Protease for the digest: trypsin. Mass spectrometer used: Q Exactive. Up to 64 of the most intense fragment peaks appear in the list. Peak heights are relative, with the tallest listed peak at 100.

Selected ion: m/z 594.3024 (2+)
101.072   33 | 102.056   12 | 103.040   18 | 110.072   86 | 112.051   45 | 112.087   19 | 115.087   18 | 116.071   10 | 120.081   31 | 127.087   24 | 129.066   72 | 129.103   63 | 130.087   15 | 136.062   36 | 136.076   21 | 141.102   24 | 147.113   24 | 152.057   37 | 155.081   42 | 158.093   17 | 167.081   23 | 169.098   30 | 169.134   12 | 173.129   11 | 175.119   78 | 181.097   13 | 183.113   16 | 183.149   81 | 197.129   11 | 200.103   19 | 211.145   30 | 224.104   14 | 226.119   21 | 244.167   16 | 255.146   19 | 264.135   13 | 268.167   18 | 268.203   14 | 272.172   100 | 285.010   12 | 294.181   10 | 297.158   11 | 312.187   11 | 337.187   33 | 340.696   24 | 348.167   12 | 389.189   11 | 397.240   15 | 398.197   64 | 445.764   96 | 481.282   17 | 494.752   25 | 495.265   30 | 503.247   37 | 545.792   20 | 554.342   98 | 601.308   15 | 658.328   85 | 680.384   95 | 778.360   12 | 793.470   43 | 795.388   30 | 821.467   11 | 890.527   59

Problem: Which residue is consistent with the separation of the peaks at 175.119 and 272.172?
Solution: The distance between the peaks is 97.053, which fits the residue mass of proline (P), 97.053.

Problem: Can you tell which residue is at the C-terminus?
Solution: Arginine, i.e. R.

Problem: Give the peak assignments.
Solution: 272.172 [y2], 554.342 [y5], 445.764 [y9-H3PO4++], 680.384 [y7-H3PO4], 183.149 [internal PL-CO], 175.119 [y1], 129.066 [b2], 890.527 [y9-H3PO4], 793.470 [y8-H3PO4], 155.081 [internal PG], 101.072 [a2], 169.098 [internal AP], 211.145 [internal PL], 494.752 [y9++], 127.087 [internal PG-CO], 141.102 [internal AP-CO], 340.696 [y7-H3PO4++], 112.087 [imm. R-NH3], 255.146 [y2-NH3], 200.103 [b3], 268.167 [internal PLG], 158.093 [y1-NH3], 481.282 [y10-H3PO4++], 397.240 [y8-H3PO4++], 778.360 [y7], 297.158 [b4], 312.187 [y6-H3PO4++]

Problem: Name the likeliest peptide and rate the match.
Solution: GAAPLGS(ph)PGKPR
Assignment confidence: near certain, 99%

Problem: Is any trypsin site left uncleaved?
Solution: No site was missed.

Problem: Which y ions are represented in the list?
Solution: y1, y2, y5, y7 and y9.

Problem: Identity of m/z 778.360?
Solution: The annotation at m/z 778.360 is y7, which stands for the last 7 residues (GSPGKPR), charge 1+.